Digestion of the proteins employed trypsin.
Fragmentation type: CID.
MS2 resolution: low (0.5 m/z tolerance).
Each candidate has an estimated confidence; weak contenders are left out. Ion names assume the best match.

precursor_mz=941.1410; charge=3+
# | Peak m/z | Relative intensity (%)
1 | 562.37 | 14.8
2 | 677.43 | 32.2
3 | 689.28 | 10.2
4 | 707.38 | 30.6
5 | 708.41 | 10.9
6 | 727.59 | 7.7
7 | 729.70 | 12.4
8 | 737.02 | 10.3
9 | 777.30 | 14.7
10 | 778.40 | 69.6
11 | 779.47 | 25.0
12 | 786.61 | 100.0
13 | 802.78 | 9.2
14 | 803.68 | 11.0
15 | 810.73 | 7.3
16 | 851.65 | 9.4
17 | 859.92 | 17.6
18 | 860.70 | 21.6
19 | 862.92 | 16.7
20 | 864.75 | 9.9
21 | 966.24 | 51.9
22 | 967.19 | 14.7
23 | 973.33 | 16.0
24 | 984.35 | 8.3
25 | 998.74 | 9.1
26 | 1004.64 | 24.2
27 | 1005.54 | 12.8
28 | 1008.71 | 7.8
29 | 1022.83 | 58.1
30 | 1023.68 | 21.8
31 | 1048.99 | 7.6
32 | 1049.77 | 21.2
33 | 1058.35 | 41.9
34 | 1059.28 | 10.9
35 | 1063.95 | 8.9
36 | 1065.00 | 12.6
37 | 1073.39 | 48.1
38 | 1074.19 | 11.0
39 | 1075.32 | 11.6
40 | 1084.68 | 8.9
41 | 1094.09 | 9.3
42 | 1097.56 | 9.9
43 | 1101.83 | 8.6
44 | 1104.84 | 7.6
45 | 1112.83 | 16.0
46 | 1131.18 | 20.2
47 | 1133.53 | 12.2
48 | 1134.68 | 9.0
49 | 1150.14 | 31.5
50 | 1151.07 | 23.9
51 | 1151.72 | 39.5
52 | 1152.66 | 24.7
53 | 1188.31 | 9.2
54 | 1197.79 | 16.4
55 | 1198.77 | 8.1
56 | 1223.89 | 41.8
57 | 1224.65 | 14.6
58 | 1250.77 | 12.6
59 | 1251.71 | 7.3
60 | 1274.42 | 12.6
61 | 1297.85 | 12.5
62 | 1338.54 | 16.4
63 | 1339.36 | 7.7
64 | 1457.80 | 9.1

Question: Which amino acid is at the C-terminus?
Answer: Residue: lysine (K).

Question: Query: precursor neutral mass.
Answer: Computed: 2820.401 Da. Method: (m/z − 1.00728) × 3.

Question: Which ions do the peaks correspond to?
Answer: y5 (562.37) | y6 +D (677.43) | y7 +T (778.40) | y9 +IL (1004.64) | y10 +F (1151.72) | y11 +V (1250.77) | y18++ (1058.35) | b13++ (786.61) | b16++ +VFI (966.24) | b17++ +L (1022.83) | b18++ +T (1073.39) | b20++ +DD (1188.31) | b21++ +A (1223.89) | b22++ +T (1274.42) | y18-H2O++ (1048.99) | b6 or y12++ (707.38) | y7 iso1 (779.47) | y9 iso1 (1005.54) | y10 iso1 (1152.66) | y11 iso1 (1251.71)

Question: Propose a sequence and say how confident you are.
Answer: {"EHVELVPIFDDNYVFILTDDATQK": 0.99}

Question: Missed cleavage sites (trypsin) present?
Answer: No.